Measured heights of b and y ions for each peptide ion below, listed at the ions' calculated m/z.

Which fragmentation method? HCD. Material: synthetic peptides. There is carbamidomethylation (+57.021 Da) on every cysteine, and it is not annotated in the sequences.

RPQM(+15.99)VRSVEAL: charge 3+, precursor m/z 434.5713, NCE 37
132.102 50 y1
203.139 10 y2
254.161 5 b2
382.220 3 b3
392.716 5 b6++
436.232 11 b7++
485.766 9 b8++
518.282 100 y5
550.287 55 b9++
585.806 4 b10++
628.324 2 b5

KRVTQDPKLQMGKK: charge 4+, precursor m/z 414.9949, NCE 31
147.113 30 y1
243.163 4 b4++
275.208 3 y2
307.193 2 b5++
310.525 32 y8+++
332.229 16 y3
352.710 3 y6++
364.706 51 b6++
416.757 12 y7++
463.270 22 y4
465.284 100 y8++
485.319 5 b4
504.289 3 b13+++
510.292 11 y13+++
533.822 4 b9++
591.328 9 y5
597.851 4 b10++
613.378 3 b5
704.412 28 y6
728.405 25 b6
825.458 2 b7
832.507 8 y7

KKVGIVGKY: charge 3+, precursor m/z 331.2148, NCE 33
129.102 100 b2++
182.081 7 y1
207.147 1 b4++
233.637 2 y4++
257.197 3 b2
310.176 15 y2
356.266 1 b3
367.198 30 y3
413.287 4 b4
466.266 13 y4
526.371 3 b5
636.372 1 y6
682.461 1 b7